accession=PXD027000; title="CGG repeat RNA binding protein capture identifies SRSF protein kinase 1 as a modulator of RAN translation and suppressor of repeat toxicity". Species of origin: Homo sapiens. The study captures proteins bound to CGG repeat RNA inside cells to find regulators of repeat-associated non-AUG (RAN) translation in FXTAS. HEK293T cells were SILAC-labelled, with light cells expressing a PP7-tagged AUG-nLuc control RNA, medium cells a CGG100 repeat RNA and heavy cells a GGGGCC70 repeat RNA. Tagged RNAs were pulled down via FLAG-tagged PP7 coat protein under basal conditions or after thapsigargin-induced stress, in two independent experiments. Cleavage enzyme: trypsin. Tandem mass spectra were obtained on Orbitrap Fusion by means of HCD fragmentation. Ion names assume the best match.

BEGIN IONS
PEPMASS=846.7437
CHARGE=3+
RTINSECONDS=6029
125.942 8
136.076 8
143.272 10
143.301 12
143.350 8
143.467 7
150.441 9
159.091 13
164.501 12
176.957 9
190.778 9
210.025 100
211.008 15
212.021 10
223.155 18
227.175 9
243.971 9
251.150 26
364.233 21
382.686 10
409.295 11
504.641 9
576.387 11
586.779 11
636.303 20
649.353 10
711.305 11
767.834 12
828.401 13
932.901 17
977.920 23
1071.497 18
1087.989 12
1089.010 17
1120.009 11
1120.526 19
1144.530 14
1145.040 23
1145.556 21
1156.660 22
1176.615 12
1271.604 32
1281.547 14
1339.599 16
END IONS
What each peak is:
251.150 b2
1145.040 y18++ M+1
364.233 b3
223.155 a2
1339.599 y10
1144.530 y18++
828.401 y6
1087.989 y17++
576.387 b5
136.076 immonium Y
Candidate sequences:
1. HLILVVNYSC[+57.0215]PNHYEDYVHR[+10.0083] (about even)